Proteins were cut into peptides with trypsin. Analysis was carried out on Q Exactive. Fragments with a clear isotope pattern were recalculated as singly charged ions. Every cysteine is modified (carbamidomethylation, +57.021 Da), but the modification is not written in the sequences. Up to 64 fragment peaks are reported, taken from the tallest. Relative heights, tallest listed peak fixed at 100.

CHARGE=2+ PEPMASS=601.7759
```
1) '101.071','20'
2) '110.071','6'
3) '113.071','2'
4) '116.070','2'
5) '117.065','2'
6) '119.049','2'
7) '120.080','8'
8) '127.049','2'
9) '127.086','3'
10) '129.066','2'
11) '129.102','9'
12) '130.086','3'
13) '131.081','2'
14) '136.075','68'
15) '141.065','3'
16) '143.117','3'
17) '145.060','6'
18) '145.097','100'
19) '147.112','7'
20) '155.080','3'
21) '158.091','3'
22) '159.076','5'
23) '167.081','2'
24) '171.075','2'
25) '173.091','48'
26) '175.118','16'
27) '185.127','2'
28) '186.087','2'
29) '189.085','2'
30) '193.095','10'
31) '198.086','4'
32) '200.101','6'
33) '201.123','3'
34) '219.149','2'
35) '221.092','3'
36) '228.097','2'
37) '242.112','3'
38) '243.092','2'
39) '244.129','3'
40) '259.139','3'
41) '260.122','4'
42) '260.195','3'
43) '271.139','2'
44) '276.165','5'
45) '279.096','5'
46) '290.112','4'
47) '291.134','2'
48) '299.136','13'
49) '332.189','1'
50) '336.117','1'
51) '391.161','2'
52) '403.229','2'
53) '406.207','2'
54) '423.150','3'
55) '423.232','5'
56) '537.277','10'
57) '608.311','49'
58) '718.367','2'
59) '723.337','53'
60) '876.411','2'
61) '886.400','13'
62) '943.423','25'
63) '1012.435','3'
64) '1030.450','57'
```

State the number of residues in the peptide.
11 residues in total.

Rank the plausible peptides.
#1 TASGYDANFTR	99%

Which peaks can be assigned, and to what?
- int(SG-CO), 117.065
- F immonium, 120.080
- int(SG-H2O), 127.049
- int(AS-CO), 131.081
- Y immonium, 136.075
- int(AS-H2O), 141.065
- int(SG), 145.060
- a2, 145.097
- b2-H2O, 155.080
- y1-NH3, 158.091
- int(AS), 159.076
- b2, 173.091
- y1, 175.118
- int(AN), 186.087
- int(GY-CO), 193.095
- int(GY), 221.092
- b3-H2O, 242.112
- y2-NH3, 259.139
- b3, 260.122
- y2, 276.165
- int(YD), 279.096
- b4-H2O, 299.136
- int(GYD), 336.117
- y3-NH3, 406.207
- int(SGYD), 423.150
- y3, 423.232
- y4, 537.277
- y5, 608.311
- y6, 723.337
- y7, 886.400
- y8, 943.423
- y9-H2O, 1012.435
- y9, 1030.450

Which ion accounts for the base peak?
The ion at m/z 145.097 is a2, corresponding to the first 2 residues (TA), charge 1+, minus CO.

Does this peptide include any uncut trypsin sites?
Missed cleavages: none.

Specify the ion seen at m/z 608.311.
The peak at m/z 608.311 is assigned to y5, which represents the last 5 residues (ANFTR), charge 1+.

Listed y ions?
y1, y2, y3, y4, y5, y6, y7, y8 and y9.